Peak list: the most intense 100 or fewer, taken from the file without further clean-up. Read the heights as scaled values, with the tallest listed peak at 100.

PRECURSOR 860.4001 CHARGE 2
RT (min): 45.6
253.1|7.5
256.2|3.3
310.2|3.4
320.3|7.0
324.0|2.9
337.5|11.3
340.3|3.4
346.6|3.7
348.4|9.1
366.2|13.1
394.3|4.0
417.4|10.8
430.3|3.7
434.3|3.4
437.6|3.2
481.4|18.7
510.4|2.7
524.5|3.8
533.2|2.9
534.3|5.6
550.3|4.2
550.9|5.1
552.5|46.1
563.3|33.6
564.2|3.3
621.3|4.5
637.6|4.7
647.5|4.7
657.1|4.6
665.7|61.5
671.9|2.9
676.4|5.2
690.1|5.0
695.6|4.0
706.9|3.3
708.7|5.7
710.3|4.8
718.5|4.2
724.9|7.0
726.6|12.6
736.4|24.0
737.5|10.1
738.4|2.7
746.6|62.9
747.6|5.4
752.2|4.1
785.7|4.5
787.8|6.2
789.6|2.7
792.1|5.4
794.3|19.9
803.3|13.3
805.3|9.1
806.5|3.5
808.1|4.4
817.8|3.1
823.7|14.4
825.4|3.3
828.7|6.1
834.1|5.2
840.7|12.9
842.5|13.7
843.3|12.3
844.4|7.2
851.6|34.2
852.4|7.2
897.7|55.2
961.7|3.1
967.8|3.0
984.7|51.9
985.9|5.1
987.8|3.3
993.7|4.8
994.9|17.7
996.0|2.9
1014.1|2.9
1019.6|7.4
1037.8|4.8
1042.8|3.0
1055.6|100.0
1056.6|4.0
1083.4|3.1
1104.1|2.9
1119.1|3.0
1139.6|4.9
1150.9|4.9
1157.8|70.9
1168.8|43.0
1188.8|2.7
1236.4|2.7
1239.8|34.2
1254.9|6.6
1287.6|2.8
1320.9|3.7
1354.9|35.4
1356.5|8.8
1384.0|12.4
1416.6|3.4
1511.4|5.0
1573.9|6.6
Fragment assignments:
337.5	y2 +W[Trp->Kynurenin]K
563.3	y4 +PE
726.6	y5 +Y
840.7	y6 +N
897.7	y7 +G
984.7	y8 +S
1055.6	y9 +A
1168.8	y10 +I
1239.8	y11 +A
1354.9	y12 +D
746.6	y13^2 +H
803.3	y14^2 +L
366.2	b3 +DLH
481.4	b4 +D
552.5	b5 +A
665.7	b6 +I
736.4	b7 +A
823.7	b8 +S
994.9	b10 +GN
1157.8	b11 +Y
1254.9	b12 +P
1384.0	b13 +E
1573.9	b14 +W[Trp->Kynurenin]
967.8	y8-17
1037.8	y9-18
1150.9	y10-18
794.3	y14-18^2
348.4	b3-18
647.5	b6-18
524.5	a5
637.6	a6
851.6	precursor-18^2
564.2	y4 M+1
737.5	b7 M+1
996.0	b10 M+1
1056.6	y9 M+1
Possible sequences:
- DLHDAIASGNYPEW[Trp->Kynurenin]K (confidence 90%)
Modifications: oxidation to kynurenine on W14; Formula: C76H110N20O26; Theoretical neutral mass: 1718.7900 Da; Precursor mass error: -2.5 ppm; Cleavages seen: 14 of 14; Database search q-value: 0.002; Stretches of unproven order: none

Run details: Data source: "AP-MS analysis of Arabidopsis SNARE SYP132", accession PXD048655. The sample was prepared from Arabidopsis thaliana. The sample: material: plasma membrane fraction, GFP-trap co-immunoprecipitate. enzyme=trypsin. Measured on LTQ Orbitrap Elite (CID). Low-resolution MS/MS; allow 0.5 m/z on fragment masses.